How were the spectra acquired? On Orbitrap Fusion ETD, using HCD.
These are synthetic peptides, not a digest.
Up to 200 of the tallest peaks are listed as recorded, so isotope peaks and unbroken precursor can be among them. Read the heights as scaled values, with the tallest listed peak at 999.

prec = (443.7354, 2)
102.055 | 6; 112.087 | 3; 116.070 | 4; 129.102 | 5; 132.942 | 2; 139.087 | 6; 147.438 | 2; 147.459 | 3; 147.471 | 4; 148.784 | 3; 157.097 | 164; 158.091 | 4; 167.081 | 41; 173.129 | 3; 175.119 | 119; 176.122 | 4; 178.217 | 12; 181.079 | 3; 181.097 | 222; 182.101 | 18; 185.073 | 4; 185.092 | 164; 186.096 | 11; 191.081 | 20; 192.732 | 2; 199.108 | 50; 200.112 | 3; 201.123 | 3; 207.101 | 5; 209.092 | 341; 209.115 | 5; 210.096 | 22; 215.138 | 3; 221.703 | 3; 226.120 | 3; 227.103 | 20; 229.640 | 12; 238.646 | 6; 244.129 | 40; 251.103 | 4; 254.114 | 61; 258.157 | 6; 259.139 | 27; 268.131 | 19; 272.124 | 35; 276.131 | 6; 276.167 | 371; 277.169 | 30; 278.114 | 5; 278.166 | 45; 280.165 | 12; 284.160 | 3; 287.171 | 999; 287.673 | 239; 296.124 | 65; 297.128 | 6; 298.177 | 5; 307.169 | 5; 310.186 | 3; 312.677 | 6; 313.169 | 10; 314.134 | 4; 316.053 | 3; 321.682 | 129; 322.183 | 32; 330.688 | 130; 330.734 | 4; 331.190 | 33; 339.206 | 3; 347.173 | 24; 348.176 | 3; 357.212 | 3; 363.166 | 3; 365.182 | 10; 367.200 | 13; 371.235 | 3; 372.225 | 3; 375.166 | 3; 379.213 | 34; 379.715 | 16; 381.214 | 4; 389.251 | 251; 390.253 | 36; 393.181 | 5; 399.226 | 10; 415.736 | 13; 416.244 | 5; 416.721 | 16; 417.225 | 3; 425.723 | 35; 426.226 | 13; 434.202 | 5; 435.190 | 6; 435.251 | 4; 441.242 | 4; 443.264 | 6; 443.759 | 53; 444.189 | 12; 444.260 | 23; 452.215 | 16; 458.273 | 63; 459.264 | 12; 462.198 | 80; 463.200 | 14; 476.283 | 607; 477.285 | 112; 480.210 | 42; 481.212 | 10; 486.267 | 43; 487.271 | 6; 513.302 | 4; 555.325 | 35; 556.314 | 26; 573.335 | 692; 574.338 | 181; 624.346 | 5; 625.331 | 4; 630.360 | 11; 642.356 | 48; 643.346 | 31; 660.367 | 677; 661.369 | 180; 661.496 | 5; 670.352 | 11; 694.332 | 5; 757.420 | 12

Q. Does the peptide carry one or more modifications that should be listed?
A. No, there is none to report.

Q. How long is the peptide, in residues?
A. It has 8 residues.

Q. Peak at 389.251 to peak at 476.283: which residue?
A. A gap of 87.032 fits serine (S), residue mass 87.032.

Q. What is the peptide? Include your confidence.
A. EPSPSLTR (firm)

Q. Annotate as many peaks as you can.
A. 102.055 (a1) | 112.087 (imm(R-NH3)) | 157.097 (int. PS-CO) | 158.091 (y1-NH3) | 167.081 (int. PS-H2O) | 173.129 (int. SL-CO) | 175.119 (y1) | 176.122 (y1 isotope) | 185.092 (int. PS) | 186.096 (int. PS isotope) | 199.108 (a2) | 200.112 (a2 isotope) | 201.123 (int. SL) | 209.092 (b2-H2O) | 210.096 (b2-H2O isotope) | 215.138 (int. LT) | 227.103 (b2) | 229.640 (y4-H2O++) | 238.646 (y4++) | 254.114 (int. SPS-H2O) | 258.157 (y2-H2O) | 259.139 (y2-NH3) | 272.124 (int. SPS) | 276.167 (y2) | 277.169 (y2 isotope) | 278.166 (y5-H2O++) | 280.165 (int. PSL-H2O) | 287.171 (y5++) | 287.673 (y5++ isotope) | 296.124 (b3-H2O) | 297.128 (b3-H2O isotope) | 298.177 (int. PSL) | 314.134 (b3) | 321.682 (y6-H2O++) | 322.183 (y6-H2O++ isotope) | 330.688 (y6++) | 331.190 (y6++ isotope) | 372.225 (y3-NH3) | 379.213 (y7++) | 379.715 (y7++ isotope) | 389.251 (y3) | 390.253 (y3 isotope) | 393.181 (b4-H2O) | 399.226 (int. PSLT) | 458.273 (y4-H2O) | 476.283 (y4) | 477.285 (y4 isotope) | 480.210 (b5-H2O) | 481.212 (b5-H2O isotope) | 555.325 (y5-H2O) | 556.314 (y5-NH3) | 573.335 (y5) | 574.338 (y5 isotope) | 642.356 (y6-H2O) | 643.346 (y6-NH3) | 660.367 (y6) | 661.369 (y6 isotope) | 757.420 (y7)